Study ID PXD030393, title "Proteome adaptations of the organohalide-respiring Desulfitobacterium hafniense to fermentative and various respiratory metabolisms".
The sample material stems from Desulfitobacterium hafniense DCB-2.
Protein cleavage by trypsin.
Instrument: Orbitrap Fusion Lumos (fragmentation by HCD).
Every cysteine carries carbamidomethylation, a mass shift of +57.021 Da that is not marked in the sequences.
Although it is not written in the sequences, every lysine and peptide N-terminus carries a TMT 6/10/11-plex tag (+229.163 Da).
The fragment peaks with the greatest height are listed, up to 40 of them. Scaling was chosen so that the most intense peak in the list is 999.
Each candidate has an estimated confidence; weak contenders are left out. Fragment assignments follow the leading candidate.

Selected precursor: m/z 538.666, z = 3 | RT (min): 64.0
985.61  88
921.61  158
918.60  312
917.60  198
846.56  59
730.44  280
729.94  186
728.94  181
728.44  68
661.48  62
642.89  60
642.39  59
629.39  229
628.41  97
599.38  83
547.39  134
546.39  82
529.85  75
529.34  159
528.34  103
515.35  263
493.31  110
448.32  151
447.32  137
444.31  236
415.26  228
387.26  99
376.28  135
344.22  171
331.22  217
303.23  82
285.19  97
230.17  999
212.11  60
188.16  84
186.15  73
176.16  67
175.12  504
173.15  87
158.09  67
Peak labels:
y1-NH3 158.09
y1 175.12
tag ion 230.17
a1 303.23
b1 331.22
b2 444.31
y6++ 493.31
b3 515.35
b7++ 599.38
b4 629.39
y9++ 642.39
y9++ iso1 642.89
y6 985.61
Hits:
- TLANPNKLER - very strong, 99%
PTMs: only the fixed ones
Formula: C65[13C]8H126N18[15N]2O20
Monoisotopic mass: 1612.9666 Da
Explained intensity: 46%
Taxon: Desulfitobacterium hafniense